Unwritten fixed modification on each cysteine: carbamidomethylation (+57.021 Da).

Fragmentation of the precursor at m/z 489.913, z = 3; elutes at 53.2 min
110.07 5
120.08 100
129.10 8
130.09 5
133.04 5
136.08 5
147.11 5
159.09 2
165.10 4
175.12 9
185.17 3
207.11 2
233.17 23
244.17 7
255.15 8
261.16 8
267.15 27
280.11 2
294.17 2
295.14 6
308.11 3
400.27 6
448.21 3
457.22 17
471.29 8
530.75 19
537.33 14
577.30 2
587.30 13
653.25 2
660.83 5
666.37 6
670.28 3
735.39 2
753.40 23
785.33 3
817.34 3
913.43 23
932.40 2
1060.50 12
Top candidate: FFLFCSEHRPK - high
PTMs: only the fixed ones
Elemental formula: C69H98N18O16S
Explained intensity: 86%
Bond coverage: 10 of 10
Species: Homo sapiens
Stretches of unproven order: none
Assignments: 110.07 is Imm-H, 120.08 is Imm-F, 129.10 is y1-H2O, 130.09 is y1-NH3, 133.04 is Imm-C(cam), 147.11 is y1, 233.17 is int(FL-CO), 244.17 is y2, 261.16 is int(FL), 267.15 is a2, 280.11 is int(FC-CO), 294.17 is int(HR), 295.14 is b2, 308.11 is int(FC), 400.27 is y3, 448.21 is y7-H2O++, 457.22 is y7++, 530.75 is y8++, 537.33 is y4, 587.30 is y9++, 660.83 is y10++, 666.37 is y5, 735.39 is y6-H2O, 753.40 is y6, 913.43 is y7, 1060.50 is y8

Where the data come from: The sample under study is from Homo sapiens. Sample conditions: clinical group: histologically normal; time: adult; material: retina; extract: SDS-PAGE gel protein fractionation; method: gel fractionation, LTQ Orbitrap Elite; fraction: 18. Fragmentation technique: HCD.